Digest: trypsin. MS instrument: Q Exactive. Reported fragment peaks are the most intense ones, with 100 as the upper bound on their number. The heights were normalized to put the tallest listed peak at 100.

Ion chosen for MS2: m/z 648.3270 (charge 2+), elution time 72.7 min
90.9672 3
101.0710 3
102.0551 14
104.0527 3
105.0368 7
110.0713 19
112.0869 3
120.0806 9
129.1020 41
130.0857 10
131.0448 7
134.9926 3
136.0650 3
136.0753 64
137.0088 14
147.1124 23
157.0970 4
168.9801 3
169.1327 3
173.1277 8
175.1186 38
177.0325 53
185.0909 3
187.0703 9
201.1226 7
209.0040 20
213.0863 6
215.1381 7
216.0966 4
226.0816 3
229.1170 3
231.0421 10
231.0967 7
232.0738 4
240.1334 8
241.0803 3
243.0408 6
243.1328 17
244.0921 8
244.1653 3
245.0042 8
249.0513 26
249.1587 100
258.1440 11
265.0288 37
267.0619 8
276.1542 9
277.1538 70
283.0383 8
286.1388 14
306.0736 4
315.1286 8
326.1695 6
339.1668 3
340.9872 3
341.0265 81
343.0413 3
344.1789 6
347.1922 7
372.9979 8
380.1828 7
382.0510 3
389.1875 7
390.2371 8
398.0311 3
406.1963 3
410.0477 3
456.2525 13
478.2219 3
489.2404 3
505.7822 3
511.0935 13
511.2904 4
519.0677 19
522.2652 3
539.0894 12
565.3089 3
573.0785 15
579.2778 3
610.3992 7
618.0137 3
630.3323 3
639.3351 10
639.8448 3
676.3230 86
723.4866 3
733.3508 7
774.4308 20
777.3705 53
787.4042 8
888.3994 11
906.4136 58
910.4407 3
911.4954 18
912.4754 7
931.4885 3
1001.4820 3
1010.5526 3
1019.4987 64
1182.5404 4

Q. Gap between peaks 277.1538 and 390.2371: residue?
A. Peak-to-peak difference 113.0833; matches leucine or isoleucine (L/I), residue mass 113.0841.

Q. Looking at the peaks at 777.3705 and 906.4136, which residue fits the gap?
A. A difference of 129.0431 is observed; it matches glutamine (Q) with deamidation, residue mass 129.0426.

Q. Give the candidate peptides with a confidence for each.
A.
1. LYLQ(+0.98)TPTSSER [confident, 99%]

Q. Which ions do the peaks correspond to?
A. 249.1587 (a_2) | 676.3230 (y_6) | 277.1538 (b_2) | 136.0753 (Y immonium) | 1019.4987 (y_9) | 906.4136 (y_8) | 777.3705 (y_7) | 175.1186 (y_1) | 243.1328 (int LQ(+0.98)) | 102.0551 (E immonium) | 286.1388 (int PTS) | 888.3994 (y_8-H2O) | 390.2371 (b_3) | 215.1381 (int LQ(+0.98)-CO) | 389.1875 (y_7++) | 380.1828 (y_7-H2O++) | 231.0967 (int Q(+0.98)T) | 326.1695 (int LQ(+0.98)T-H2O) | 344.1789 (int LQ(+0.98)T) | 213.0863 (int Q(+0.98)T-H2O) | 112.0869 (R-NH3 immonium) | 579.2778 (y_5) | 1001.4820 (y_9-H2O) | 478.2219 (y_4) | 406.1963 (int YLQ(+0.98))

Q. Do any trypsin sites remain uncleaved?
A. No site was missed.

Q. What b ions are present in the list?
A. b2 and b3.

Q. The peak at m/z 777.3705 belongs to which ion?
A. For m/z 777.3705, the assignment is y_7: the last 7 residues (TPTSSER), charge 1+.